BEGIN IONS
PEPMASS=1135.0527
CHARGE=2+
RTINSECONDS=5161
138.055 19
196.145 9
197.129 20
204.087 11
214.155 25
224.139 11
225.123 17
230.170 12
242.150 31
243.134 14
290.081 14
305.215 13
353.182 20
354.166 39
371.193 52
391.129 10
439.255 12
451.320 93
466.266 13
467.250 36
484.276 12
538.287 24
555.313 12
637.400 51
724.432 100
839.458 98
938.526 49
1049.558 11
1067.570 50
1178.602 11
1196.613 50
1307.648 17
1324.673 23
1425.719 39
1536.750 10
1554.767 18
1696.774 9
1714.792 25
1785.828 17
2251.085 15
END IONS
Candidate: QLELAC(cam)ETQEEVDSWK(tmtpro) (99%)
Mass error: +0.2 ppm
Bond coverage: 14 of 15
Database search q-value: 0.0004
Identified fragments: a2 (214.155), b2-H2O (224.139), b2-NH3 (225.123), b2 (242.150), internal-LE (243.134), internal-C(cam)E (290.081), tag ion (305.215), b3-H2O (353.182), b3-NH3 (354.166), b3 (371.193), internal-C(cam)ET (391.129), y1 (451.320), b4-H2O (466.266), b4-NH3 (467.250), b4 (484.276), b5-NH3 (538.287), b5 (555.313), y2 (637.400), y3 (724.432), y4 (839.458), y5 (938.526), y6-H2O (1049.558), y6 (1067.570), y7-H2O (1178.602), y7 (1196.613), y8-NH3 (1307.648), y8 (1324.673), y9 (1425.719), y10-H2O (1536.750), y10 (1554.767), y11-H2O (1696.774), y11 (1714.792), y12 (1785.828)

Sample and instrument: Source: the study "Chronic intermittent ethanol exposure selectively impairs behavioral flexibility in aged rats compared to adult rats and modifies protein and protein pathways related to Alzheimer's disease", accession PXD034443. Taxon: Rattus norvegicus. Sample details: material: hippocampus; time: young adult (8 weeks old at start); tmt mix: ethanol gavage and water gavage rats; fraction: 5. Proteins were digested with trypsin. MS used: Q Exactive HF.